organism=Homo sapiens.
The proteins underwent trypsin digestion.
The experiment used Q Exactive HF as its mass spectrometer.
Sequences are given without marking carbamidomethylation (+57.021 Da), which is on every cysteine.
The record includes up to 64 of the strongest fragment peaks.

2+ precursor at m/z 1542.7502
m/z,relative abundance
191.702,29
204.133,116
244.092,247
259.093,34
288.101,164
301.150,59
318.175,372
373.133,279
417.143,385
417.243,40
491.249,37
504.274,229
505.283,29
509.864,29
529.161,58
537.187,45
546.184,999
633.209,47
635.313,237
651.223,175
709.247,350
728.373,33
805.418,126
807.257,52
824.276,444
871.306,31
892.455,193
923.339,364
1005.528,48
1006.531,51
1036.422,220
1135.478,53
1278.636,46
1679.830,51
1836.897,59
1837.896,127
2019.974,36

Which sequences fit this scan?
(+42.01)-MNEEYDVIVLGTGLTECILSGIMSVNGK
Confidence: confident, 99%

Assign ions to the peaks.
y2: 204.133
y3: 318.175
y4: 417.243
y5: 504.274
y6: 635.313
y8: 805.418
y9: 892.455
y10: 1005.528
y12: 1278.636
y18: 1836.897
b2: 288.101
b3: 417.143
b4: 546.184
b5: 709.247
b6: 824.276
b7: 923.339
b8: 1036.422
b9: 1135.478
y3-NH3: 301.150
b4-NH3: 529.161
b6-NH3: 807.257
internal NE: 244.092
internal EE: 259.093
internal NEE: 373.133
internal YDVI: 491.249
y10 13C: 1006.531
y18 13C: 1837.896

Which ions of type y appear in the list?
y2, y3, y4, y5, y6, y8, y9, y10, y12 and y18.

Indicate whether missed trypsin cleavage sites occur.
No missed sites.